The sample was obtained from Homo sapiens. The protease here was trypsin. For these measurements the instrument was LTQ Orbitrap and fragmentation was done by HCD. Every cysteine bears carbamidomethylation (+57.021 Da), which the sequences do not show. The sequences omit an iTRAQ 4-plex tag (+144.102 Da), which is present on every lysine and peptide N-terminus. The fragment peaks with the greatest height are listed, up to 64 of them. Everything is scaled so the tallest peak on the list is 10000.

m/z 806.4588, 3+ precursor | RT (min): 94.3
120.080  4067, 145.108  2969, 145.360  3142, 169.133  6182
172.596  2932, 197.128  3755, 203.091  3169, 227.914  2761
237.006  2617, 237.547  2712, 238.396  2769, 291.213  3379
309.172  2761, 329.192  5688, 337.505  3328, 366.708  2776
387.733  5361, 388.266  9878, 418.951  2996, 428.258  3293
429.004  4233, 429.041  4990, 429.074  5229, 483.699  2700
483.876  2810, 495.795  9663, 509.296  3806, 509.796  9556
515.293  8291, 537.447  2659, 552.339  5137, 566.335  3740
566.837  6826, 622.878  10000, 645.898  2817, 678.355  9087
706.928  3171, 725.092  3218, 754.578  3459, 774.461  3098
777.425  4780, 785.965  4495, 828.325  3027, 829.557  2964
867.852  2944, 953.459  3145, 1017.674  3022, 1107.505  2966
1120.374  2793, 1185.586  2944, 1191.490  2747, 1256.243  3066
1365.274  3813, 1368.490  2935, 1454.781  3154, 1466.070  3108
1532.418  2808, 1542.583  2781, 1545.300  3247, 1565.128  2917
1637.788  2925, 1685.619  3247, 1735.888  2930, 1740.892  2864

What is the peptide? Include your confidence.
{"DLEKPFLLPVEAVYSVPGR": "very high"}

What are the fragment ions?
120.08 -> imm F; 145.11 -> whole tag; 329.19 -> y3; 387.73 -> b4++; 428.26 -> y4; 509.80 -> b6++; 515.29 -> y5; 566.34 -> b7++; 622.88 -> b8++; 678.36 -> y6; 774.46 -> b4; 777.43 -> y7

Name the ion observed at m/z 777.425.
You are looking at y7 at m/z 777.425, which corresponds to the last 7 residues (VYSVPGR), charge 1+.